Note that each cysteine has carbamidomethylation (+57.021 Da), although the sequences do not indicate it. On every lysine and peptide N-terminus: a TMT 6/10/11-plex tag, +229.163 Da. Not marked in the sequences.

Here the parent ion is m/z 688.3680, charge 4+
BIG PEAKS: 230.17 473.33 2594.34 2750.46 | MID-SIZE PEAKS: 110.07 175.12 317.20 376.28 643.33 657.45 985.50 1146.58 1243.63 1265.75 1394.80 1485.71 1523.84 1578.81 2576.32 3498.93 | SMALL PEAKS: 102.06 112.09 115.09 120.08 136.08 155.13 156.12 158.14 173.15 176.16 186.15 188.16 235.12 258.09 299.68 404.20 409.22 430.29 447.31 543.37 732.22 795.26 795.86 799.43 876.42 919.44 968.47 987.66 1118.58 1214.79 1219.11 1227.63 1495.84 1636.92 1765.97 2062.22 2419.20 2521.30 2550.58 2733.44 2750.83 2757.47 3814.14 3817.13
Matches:
#1 SILSKYDEELEGERPHSFR | confident
Mods: only the fixed ones; Formula: C116[13C]8H194N30[15N]2O38; Calculated monoisotopic mass: 2749.4441 Da; Cleavages seen: 13 of 18; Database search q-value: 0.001; Source protein: U4/U6.U5 tri-snRNP-associated protein 1 (SART1, O43290); Organism: Homo sapiens
Peaks accounted for: 175.12 is y1 +R, 409.22 is y3 +SF, 643.33 is y5 +PH, 799.43 is y6 +R, 985.50 is y8 +GE, 1227.63 is y10 +LE, 1485.71 is y12 +EE, 317.20 is b1 +S, 430.29 is b2 +I, 543.37 is b3 +L, 987.66 is b5 +SK, 1265.75 is b7 +YD, 1394.80 is b8 +E, 1523.84 is b9 +E, 1636.92 is b10 +L, 1765.97 is b11 +E, 968.47 is y8-NH3, 1495.84 is a9, 2750.46 is p, 102.06 is immonium E, 110.07 is immonium H, 112.09 is immonium R-NH3, 120.08 is immonium F, 136.08 is immonium Y, 230.17 is whole tag

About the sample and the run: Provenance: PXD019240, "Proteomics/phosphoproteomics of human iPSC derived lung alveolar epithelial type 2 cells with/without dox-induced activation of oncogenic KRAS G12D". Source organism: Homo sapiens. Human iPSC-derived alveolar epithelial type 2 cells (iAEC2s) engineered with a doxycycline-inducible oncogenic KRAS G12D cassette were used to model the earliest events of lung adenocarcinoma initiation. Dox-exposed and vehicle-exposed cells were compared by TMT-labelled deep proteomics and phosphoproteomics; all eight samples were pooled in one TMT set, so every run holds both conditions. The sample: strain: iPSC line with NKX2-1 GFP and SFTPC tdTomato reporters; material: iPSC-derived alveolar epithelial type 2 cells; genotype: doxycycline-inducible KRAS G12D in AAVS1; extract: whole proteome; tmt mix: doxycycline vs vehicle. Digestion enzyme: trypsin. Instrument for these spectra: Q Exactive HF-X. The peak lists were processed by MaxQuant, which moves fragments of known charge to their 1+ m/z.